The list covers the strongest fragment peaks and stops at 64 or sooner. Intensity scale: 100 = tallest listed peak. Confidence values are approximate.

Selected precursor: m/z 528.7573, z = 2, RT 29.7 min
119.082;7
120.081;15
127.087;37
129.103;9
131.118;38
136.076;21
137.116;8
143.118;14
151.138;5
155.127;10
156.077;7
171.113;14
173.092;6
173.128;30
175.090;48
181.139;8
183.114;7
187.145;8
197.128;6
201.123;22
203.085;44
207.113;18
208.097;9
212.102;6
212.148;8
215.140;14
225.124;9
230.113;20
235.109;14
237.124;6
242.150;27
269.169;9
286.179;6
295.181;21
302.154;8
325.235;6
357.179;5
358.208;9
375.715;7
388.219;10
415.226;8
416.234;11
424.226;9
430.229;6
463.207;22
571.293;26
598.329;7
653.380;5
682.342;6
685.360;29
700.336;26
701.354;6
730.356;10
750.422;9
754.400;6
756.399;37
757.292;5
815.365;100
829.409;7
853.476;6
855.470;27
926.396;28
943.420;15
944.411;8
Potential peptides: {"LQDEFENR[Label:13C(6)]": "near certain, 99%"}
Monoisotopic mass: 1055.4979 Da
Mass error: +2.0 ppm
Bond coverage: 7 of 7
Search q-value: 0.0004
Protein match: Eukaryotic translation initiation factor 4 gamma 2 (EIF4G2, P78344)
Location: 171-178
Observed mass: 1055.500 Da
Residues the ladder does not order: none
Fragment annotation: 181.139: y1, 295.181: y2, 424.226: y3, 571.293: y4, 700.336: y5, 815.365: y6, 943.420: y7, 242.150: b2, 357.179: b3, 926.396: y7-NH3, 463.207: y7-H2O 2+, 225.124: b2-NH3, 120.081: Imm-F

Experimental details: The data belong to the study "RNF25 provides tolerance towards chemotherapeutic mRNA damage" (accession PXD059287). The sample comes from Homo sapiens. Conditions of this sample: strain: HAP1; material: cells; dose: 5 µM; time: 4 hours; extract: diGly (ubiquitin remnant) peptide enrichment. The protease used was trypsin. The measurements used Q Exactive Plus as the mass spectrometer and HCD for fragmentation.